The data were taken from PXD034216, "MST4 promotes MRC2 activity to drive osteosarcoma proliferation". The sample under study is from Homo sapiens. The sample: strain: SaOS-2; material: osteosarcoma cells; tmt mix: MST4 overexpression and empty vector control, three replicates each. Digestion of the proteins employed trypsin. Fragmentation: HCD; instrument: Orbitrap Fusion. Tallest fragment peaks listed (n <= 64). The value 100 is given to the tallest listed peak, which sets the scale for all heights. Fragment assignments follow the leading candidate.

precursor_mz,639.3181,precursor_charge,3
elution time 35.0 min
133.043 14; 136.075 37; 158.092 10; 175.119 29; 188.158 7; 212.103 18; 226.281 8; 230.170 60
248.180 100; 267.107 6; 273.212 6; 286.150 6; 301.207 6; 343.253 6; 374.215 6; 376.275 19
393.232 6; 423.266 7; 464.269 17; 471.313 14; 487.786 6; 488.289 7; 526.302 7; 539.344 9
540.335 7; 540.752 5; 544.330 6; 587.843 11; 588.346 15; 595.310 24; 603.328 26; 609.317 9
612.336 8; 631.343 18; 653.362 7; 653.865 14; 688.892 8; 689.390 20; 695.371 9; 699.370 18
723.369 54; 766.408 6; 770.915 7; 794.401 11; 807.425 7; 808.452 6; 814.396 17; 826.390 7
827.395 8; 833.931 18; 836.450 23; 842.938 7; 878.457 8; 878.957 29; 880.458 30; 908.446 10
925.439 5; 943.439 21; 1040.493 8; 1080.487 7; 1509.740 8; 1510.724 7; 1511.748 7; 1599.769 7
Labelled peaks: immonium C(cam) (133.043), immonium Y (136.075), intact tag (230.170), y1 (376.275), b1 (393.232), b2 (464.269), y2 (539.344), y6^2+ (540.752), b3 (595.310), a4 (695.371), y3 (699.370), b4 (723.369), a5 (808.452), y4 (814.396), b5 (836.450), y5 (943.439), y6 (1080.487)
Top hit: [TMT6plex]-YAMQLHEDC[Carbamidomethyl]YK[TMT6plex] 99%
Formula: C79[13C]8H132N18[15N]2O24S2
Precursor mass error: -2.6 ppm
Protein: Nonsense-mediated mRNA decay factor SMG8 (SMG8, Q8ND04)
Residues the ladder does not order: none